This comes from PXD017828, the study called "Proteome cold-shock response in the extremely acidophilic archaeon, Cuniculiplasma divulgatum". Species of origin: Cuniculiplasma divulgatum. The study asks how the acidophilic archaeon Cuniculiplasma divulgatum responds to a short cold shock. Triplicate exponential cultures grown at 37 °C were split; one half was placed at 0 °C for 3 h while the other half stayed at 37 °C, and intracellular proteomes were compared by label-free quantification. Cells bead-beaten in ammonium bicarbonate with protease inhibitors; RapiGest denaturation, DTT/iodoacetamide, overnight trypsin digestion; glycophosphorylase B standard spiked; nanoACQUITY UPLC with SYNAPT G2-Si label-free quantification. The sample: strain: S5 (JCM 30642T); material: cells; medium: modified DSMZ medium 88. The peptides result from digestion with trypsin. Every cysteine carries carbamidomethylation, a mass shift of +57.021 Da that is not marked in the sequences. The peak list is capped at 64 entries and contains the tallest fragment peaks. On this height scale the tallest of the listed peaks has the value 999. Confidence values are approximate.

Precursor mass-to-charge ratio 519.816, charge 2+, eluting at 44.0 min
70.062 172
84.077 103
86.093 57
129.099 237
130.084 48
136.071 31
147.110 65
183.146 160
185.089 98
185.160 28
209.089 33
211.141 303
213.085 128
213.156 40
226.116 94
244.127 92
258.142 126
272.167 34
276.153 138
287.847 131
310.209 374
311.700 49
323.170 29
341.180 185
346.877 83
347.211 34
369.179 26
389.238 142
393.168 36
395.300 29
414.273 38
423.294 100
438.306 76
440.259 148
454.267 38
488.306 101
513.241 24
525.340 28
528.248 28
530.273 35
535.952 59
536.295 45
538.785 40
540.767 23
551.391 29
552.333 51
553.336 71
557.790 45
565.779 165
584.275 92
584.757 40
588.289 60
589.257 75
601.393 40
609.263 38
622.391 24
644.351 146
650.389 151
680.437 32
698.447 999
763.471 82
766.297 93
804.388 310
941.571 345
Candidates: {"PDKPLVIEK": 0.99}
Modifications: none | Formula: C48H83N11O14 | Share of listed intensity explained: 48% | Backbone bonds with an ion: 7 of 8 | From protein: Elongation factor 1-alpha (tuf, A0A1N5VKZ6) | Residues: 386-394 | Species: Cuniculiplasma divulgatum | Measured neutral mass: 1037.617 Da | Cleavage: one end was not made by the enzyme
Peak labels: y(1)-NH3 at 130.084; a(2) at 185.089; b(2) at 213.085; y(2)-H2O at 258.142; y(2) at 276.153; PLV internal at 310.209; b(3)-H2O at 323.170; b(3) at 341.180; y(3) at 389.238; PLVI internal at 423.294; KPLV internal at 438.306; DKPL internal at 454.267; y(4) at 488.306; y(5) at 601.393; a(6) at 622.391; b(6) at 650.389; y(6)-H2O at 680.437; y(6) at 698.447; b(7) at 763.471; y(8) at 941.571